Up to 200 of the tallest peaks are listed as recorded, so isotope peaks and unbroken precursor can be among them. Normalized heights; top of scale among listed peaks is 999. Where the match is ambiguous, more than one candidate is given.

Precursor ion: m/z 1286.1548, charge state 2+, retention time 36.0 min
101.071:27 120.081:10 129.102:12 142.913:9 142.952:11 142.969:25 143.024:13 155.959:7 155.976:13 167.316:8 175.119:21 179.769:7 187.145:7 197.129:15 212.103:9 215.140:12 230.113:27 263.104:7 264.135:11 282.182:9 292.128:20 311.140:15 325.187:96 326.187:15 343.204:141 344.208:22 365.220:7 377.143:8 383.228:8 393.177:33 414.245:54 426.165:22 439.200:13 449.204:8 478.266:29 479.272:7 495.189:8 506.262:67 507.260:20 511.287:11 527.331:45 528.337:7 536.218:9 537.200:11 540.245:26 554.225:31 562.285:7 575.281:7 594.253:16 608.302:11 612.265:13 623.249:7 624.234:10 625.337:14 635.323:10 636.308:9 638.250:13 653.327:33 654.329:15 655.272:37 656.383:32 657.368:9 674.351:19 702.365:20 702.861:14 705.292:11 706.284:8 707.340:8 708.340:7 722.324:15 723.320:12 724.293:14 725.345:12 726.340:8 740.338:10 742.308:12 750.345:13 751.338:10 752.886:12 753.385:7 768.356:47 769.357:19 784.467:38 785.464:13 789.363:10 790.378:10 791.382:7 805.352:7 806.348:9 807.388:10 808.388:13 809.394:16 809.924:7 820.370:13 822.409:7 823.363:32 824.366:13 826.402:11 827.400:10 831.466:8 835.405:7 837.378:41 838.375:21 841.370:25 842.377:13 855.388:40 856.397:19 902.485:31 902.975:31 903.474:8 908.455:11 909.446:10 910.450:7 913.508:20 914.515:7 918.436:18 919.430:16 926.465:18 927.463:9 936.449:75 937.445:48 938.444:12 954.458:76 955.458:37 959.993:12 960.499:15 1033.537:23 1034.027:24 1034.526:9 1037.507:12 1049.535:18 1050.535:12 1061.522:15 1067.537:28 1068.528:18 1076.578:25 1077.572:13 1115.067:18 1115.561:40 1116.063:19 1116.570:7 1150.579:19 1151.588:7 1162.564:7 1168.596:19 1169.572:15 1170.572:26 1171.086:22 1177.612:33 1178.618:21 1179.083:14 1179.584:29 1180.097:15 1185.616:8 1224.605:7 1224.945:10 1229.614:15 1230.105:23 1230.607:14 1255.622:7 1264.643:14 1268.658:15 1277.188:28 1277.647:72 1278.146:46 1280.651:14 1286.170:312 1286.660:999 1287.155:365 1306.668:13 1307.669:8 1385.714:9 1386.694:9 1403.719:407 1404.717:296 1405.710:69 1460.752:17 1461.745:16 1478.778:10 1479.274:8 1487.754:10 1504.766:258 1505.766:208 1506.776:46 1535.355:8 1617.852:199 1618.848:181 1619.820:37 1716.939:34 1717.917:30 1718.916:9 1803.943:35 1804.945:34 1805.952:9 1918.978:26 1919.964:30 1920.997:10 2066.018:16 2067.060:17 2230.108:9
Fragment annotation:
| m/z | ion |
|---|---|
| 101.071 | imm(Q) |
| 120.081 | imm(F) |
| 175.119 | y1 |
| 187.145 | a2 |
| 197.129 | b2-H2O |
| 212.103 | int TQ-H2O |
| 215.140 | b2 |
| 230.113 | int TQ |
| 263.104 | int FD |
| 264.135 | int QY-CO |
| 282.182 | int LAP |
| 292.128 | int QY |
| 311.140 | int YF |
| 325.187 | b3-H2O |
| 326.187 | b3-H2O isotope |
| 343.204 | b3 |
| 344.208 | b3 isotope |
| 393.177 | int TQY |
| 414.245 | y4 |
| 426.165 | int YFD |
| 439.200 | int QYF |
| 449.204 | int FDSV |
| 478.266 | a4 |
| 479.272 | a4 isotope |
| 506.262 | b4 |
| 527.331 | y5 |
| 528.337 | y5 isotope |
| 540.245 | int TQYF |
| 554.225 | int QYFD |
| 625.337 | a5 |
| 635.323 | b5-H2O |
| 636.308 | b5-NH3 |
| 653.327 | b5 |
| 654.329 | b5 isotope |
| 656.383 | y6 |
| 702.365 | y12++ |
| 702.861 | y12++ isotope |
| 750.345 | b6-H2O |
| 751.338 | b6-NH3 |
| 752.886 | y13++ |
| 753.385 | y13++ isotope |
| 768.356 | b6 |
| 769.357 | b6 isotope |
| 784.467 | y7 |
| 785.464 | y7 isotope |
| 827.400 | a7 |
| 837.378 | b7-H2O |
| 838.375 | b7-H2O isotope |
| 855.388 | b7 |
| 856.397 | b7 isotope |
| 902.485 | y16++ |
| 913.508 | y8 |
| 914.515 | y8 isotope |
| 926.465 | a8 |
| 927.463 | a8 isotope |
| 936.449 | b8-H2O |
| 937.445 | b8-H2O isotope |
| 938.444 | b8-H2O 2nd isotope |
| 954.458 | b8 |
| 955.458 | b8 isotope |
| 959.993 | y17++ |
| 960.499 | y17++ isotope |
| 1033.537 | y18++ |
| 1049.535 | b9-H2O |
| 1050.535 | b9-H2O isotope |
| 1067.537 | b9 |
| 1076.578 | y9 |
| 1077.572 | y9 isotope |
| 1115.067 | b19++ |
| 1115.561 | b19++ isotope |
| 1116.063 | b19++ 2nd isotope |
| 1116.570 | b19++ 3rd isotope |
| 1150.579 | b10-H2O |
| 1151.588 | b10-H2O isotope |
| 1168.596 | b10 |
| 1170.572 | y20-NH3++ |
| 1177.612 | y10 |
| 1178.618 | y10 isotope |
| 1179.083 | y20++ |
| 1179.584 | y20++ isotope |
| 1229.614 | y21++ |
| 1230.105 | y21++ isotope |
| 1230.607 | y21++ 2nd isotope |
| 1277.647 | precursor-NH3++ |
| 1278.146 | precursor-NH3++ isotope |
| 1306.668 | y11 |
| 1307.669 | y11 isotope |
| 1385.714 | y12-H2O |
| 1386.694 | y12-NH3 |
| 1403.719 | y12 |
| 1404.717 | y12 isotope |
| 1405.710 | y12 2nd isotope |
| 1487.754 | y13-NH3 |
| 1504.766 | y13 |
| 1505.766 | y13 isotope |
| 1506.776 | y13 2nd isotope |
| 1617.852 | y14 |
| 1618.848 | y14 isotope |
| 1716.939 | y15 |
| 1803.943 | y16 |
| 1804.945 | y16 isotope |
| 1805.952 | y16 2nd isotope |
| 1918.978 | y17 |
| 2066.018 | y18 |
Top candidate: ITQYFDSVITPETYEKELAPAR, 99%
Mods: none; Elemental formula: C117H179N27O38; Calculated mass: 2570.2904 Da; Matched intensity: 58%; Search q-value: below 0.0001; Protein: Multifunctional fusion protein (lpxC, B2UNL5); Protein positions: 168-189; Taxon: Akkermansia muciniphila; Neutral mass: 2570.295 Da

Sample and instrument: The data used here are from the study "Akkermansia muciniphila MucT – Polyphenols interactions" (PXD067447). Taxonomy: Akkermansia muciniphila ATCC BAA-835. Conditions of this sample: strain: MucT (ATCC BAA-835); material: cells; medium: basal medium; treatment: vehicle control; time: 21 h. For digestion, trypsin was used. Fragmentation was carried out by HCD, with Orbitrap Exploris 480 as the instrument.